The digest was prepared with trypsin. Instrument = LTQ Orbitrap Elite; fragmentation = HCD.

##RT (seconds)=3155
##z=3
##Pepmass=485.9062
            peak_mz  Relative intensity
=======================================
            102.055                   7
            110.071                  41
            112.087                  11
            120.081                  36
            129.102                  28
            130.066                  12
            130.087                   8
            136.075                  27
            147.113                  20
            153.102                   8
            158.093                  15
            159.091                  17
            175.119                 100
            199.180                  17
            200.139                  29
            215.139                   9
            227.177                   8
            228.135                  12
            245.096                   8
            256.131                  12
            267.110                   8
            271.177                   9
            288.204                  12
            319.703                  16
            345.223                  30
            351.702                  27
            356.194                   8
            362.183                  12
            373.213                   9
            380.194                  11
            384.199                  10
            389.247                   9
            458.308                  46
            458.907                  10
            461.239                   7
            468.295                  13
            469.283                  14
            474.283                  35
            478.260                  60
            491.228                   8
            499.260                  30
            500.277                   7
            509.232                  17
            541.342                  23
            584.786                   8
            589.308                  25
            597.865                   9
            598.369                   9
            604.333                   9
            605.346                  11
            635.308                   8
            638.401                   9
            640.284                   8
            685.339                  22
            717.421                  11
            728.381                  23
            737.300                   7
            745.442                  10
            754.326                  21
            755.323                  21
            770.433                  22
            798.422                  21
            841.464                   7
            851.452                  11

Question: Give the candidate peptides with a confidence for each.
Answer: ELHEMNPM(ox)LGLR - 99%

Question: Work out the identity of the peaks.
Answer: {"y1": 175.119, "y4": 458.308, "imm(H)": 110.071, "y3": 345.223, "y6++": 351.702, "y5-CH4SO": 541.342, "b6": 754.326, "b4": 509.232, "y6-CH4SO++": 319.703, "y1-NH3": 158.093, "y2": 288.204, "b3-H2O": 362.183, "b3": 380.194, "imm(R-NH3)": 112.087, "y5": 605.346, "a2": 215.139, "y2-NH3": 271.177, "y6-CH4SO": 638.401, "b5": 640.284, "b4-H2O": 491.228, "a1": 102.055, "b6-NH3": 737.300}